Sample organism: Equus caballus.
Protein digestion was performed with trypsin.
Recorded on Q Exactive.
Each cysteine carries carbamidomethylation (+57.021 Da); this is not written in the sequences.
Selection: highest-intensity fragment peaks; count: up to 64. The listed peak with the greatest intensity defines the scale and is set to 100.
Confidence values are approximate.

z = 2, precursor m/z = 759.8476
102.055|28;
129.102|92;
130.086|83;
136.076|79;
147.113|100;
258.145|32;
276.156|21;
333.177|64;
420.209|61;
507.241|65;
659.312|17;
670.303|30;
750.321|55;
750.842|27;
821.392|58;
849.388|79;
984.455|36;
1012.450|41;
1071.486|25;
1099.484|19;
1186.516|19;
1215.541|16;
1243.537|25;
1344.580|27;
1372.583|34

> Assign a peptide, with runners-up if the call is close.
RASTSSCVYSSGEK (0.99)

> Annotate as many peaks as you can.
y1 at 147.113; y2 at 276.156; y3 at 333.177; y4 at 420.209; y5 at 507.241; y6 at 670.303; b7 at 750.321; b8 at 849.388; b9 at 1012.450; b10 at 1099.484; b11 at 1186.516; b12 at 1243.537; b13 at 1372.583; y1-H2O at 129.102; y1-NH3 at 130.086; y2-H2O at 258.145; y13-H2O at 1344.580; a8 at 821.392; a9 at 984.455; a10 at 1071.486; a12 at 1215.541; precursor-H2O^2 at 750.842; imm. E at 102.055; imm. Y at 136.076

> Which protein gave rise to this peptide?
Complement component 4 binding protein alpha (C4BPA, A0A3Q2HVB6), residues 501 to 514.

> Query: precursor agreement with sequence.
The mass error is +1.7 ppm, as the calculated m/z is 759.8463.

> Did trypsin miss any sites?
1, namely after R1.

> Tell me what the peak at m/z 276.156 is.
m/z 276.156: y2, the last 2 residues (EK), charge 1+.